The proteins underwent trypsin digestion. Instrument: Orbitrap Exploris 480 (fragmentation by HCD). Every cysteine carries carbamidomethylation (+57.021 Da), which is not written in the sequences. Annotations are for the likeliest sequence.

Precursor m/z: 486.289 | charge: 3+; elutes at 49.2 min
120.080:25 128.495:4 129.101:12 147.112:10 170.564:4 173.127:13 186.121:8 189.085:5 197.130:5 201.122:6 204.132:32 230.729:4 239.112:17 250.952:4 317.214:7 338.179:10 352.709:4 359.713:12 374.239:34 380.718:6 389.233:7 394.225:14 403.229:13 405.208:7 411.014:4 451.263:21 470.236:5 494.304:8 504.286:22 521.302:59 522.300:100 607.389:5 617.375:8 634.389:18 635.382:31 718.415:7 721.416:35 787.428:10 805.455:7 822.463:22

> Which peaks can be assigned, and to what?
147.112 is y1 +K, 204.132 is y2 +G, 317.214 is y3 +I, 374.239 is y4 +G, 521.302 is y5 +F, 634.389 is y6 +I, 721.416 is y7 +S, 822.463 is y8 +T, 239.112 is b2 +HT, 338.179 is b3 +V, 451.263 is b4 +I, 522.300 is b5 +A, 635.382 is b6 +L, 129.101 is y1-H2O, 186.121 is y2-H2O, 504.286 is b5-H2O, 617.375 is b6-H2O, 718.415 is b7-H2O, 359.713 is b7-H2O 2+, 805.455 is b8-H2O, 403.229 is b8-H2O 2+, 494.304 is a5, 607.389 is a6, 173.127 is int(TV-CO), 189.085 is int(TS), 201.122 is int(TV), 405.208 is int(SIFG), 120.080 is immonium F

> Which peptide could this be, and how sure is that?
HTVIALTSIFGIGK
P(correct): 99%

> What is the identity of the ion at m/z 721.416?
Ion y7 is the peak at m/z 721.416: the last 7 residues (SIFGIGK), charge 1+.

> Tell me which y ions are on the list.
y1, y2, y3, y4, y5, y6, y7 and y8.